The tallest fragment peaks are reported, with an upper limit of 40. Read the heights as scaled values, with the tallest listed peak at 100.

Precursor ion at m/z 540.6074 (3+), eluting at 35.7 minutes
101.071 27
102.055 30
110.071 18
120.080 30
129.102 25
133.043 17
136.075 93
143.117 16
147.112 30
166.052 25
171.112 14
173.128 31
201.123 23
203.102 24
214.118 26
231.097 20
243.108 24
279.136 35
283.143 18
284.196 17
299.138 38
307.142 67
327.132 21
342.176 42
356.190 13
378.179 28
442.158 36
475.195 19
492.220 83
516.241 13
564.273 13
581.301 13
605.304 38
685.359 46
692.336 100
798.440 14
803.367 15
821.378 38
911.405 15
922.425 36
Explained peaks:
101.071  Q immonium
102.055  E immonium
129.102  y1-H2O
133.043  C(cam) immonium
143.117  internal IG-CO
147.112  y1
171.112  internal IG
173.128  internal VT-CO
201.123  internal VT
203.102  internal TE-CO
214.118  b2
231.097  internal TE
243.108  internal NQ
307.142  y2
342.176  b3
356.190  internal NQI
378.179  y3
475.195  y4-NH3
492.220  y4
581.301  b6-H2O
605.304  y5
692.336  y6
803.367  y7-H2O
821.378  y7
922.425  y8
Peptide: VNQIGSVTESINAC[Carbamidomethyl]K (prob. 0.99)
Chemical formula: C66H114N20O25S | Calculated mass: 1618.7985 Da | Explained intensity: 65% | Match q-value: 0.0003 | Source protein: Enolase (LOC116297526, A0A6P8I1G4) | Residues: 391-405

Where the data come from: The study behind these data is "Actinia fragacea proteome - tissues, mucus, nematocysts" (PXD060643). The biological material was derived from Actinia fragacea. Proteins were proteolysed with trypsin. MS instrument: Q Exactive HF.